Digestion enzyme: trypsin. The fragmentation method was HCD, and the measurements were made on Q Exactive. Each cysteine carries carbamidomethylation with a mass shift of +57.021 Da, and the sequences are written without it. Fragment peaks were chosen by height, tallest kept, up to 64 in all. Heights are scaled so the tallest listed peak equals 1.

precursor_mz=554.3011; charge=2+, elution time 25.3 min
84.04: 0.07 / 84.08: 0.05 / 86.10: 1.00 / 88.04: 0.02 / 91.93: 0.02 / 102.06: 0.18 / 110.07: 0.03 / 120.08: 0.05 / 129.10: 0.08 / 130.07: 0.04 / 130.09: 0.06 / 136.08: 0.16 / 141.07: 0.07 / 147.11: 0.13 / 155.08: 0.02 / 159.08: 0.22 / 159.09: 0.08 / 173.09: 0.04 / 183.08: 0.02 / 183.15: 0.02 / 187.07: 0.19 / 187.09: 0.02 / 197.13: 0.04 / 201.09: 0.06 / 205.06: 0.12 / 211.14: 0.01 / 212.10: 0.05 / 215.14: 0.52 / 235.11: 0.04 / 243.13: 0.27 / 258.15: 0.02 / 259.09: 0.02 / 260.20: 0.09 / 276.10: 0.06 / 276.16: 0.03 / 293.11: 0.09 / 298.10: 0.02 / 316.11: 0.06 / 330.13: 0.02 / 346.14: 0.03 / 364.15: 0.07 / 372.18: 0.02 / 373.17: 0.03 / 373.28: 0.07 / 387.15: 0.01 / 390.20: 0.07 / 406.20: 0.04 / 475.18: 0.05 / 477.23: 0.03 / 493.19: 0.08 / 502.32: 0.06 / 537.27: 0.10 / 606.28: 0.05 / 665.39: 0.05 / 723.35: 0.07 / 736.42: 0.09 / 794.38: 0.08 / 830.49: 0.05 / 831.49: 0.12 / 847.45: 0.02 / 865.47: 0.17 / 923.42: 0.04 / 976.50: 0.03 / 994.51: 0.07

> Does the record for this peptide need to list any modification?
None.

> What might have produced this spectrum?
- LEEAYEILK - 99%

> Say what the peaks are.
147.11 = y1 +K, 260.20 = y2 +L, 373.28 = y3 +I, 502.32 = y4 +E, 665.39 = y5 +Y, 736.42 = y6 +A, 865.47 = y7 +E, 994.51 = y8 +E, 243.13 = b2 +LE, 372.18 = b3 +E, 606.28 = b5 +AY, 129.10 = y1-H2O, 130.09 = y1-NH3, 847.45 = y7-H2O, 976.50 = y8-H2O, 215.14 = a2, 173.09 = internal EA-CO, 183.08 = internal EA-H2O, 201.09 = internal EA, 235.11 = internal AY, 259.09 = internal EE, 293.11 = internal YE, 330.13 = internal EEA, 346.14 = internal EAY-H2O, 364.15 = internal EAY, 406.20 = internal YEI, 477.23 = internal AYEI, 493.19 = internal EEAY, 84.04 = Imm-E-H2O, 84.08 = Imm-K-NH3, 86.10 = Imm-L/I, 102.06 = Imm-E, 136.08 = Imm-Y

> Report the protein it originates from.
NADPH-dependent FMN reductase (Cthe_0870, A3DDS5, Acetivibrio thermocellus), residues 68 to 76.

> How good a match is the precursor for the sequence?
With a calculated m/z of 554.3002, the error comes to +1.5 ppm.

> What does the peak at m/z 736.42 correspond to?
m/z 736.42 = y6; the last 6 residues (AYEILK), charge 1+.